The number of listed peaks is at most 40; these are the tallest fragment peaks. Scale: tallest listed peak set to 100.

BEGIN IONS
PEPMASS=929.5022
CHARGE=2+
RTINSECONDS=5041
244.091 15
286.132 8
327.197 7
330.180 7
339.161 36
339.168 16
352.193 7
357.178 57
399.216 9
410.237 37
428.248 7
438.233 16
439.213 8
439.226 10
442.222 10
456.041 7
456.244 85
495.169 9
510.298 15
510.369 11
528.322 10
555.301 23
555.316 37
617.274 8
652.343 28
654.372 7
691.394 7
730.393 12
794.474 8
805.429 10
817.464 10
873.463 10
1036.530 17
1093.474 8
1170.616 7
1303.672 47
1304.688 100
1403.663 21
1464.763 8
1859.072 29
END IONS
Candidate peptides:
- ENIVVPGIYYFIFQR - strong
Elemental formula: C91H132N20O22 | Theoretical neutral mass: 1856.9825 Da | Observed mass: 1856.990 Da | Order not fixed by the main ion series: E1-N2, P6-I8, Y10-R15
Interpreted peaks: b2+ (244.091), b3-H2O+ (339.168), b3+ (357.178), a4+ (428.248), b4-H2O+ (438.233), b4-NH3+ (439.213), b4+ (456.244), b5+ (555.316), y10++ (652.343), y6+ (873.463), y7+ (1036.530), y10+ (1303.672)

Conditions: Organism: Flavobacterium johnsoniae. Experimental condition: medium: CYE medium. The peptides come from proteins digested with trypsin. The measurements were made on timsTOF Pro.